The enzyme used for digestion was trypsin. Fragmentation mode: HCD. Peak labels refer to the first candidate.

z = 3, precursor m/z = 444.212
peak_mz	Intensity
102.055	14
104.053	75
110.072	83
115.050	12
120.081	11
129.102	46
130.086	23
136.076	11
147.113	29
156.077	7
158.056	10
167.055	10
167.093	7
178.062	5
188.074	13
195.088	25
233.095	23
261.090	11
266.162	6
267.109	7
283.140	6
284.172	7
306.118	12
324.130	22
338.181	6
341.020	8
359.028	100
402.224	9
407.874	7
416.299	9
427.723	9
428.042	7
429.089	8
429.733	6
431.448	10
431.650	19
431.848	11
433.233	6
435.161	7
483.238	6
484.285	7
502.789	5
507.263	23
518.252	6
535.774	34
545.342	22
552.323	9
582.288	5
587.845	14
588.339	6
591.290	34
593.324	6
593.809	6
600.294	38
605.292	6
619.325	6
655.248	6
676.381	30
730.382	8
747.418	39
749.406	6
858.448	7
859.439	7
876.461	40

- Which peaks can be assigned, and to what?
  - imm. E, 102.055
- imm. M, 104.053
- imm. H, 110.072
- y1-H2O, 129.102
- y1-NH3, 130.086
- y1, 147.113
- internal GH-CO, 167.093
- internal GH, 195.088
- a2, 233.095
- b2, 261.090
- internal HE, 267.109
- internal EGH-H2O, 306.118
- internal EGH, 324.130
- y3, 416.299
- y7-H2O^2+, 429.733
- y8^2+, 507.263
- y9^2+, 535.774
- y4, 545.342
- y10-H2O^2+, 591.290
- y10^2+, 600.294
- b6, 655.248
- y5, 676.381
- y6, 747.418
- y7-H2O, 858.448
- y7-NH3, 859.439
- y7, 876.461

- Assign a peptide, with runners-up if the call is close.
  MEGHEAMERLK
Confidence: confident
Runners-up: none in contention

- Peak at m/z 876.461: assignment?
  m/z 876.461 is identified as y7, representing the last 7 residues (EAMERLK), charge 1+.

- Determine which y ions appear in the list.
  y1, y3, y4, y5, y6, y7, y8, y9 and y10.

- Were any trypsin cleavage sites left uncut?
  Uncut after R9; total 1.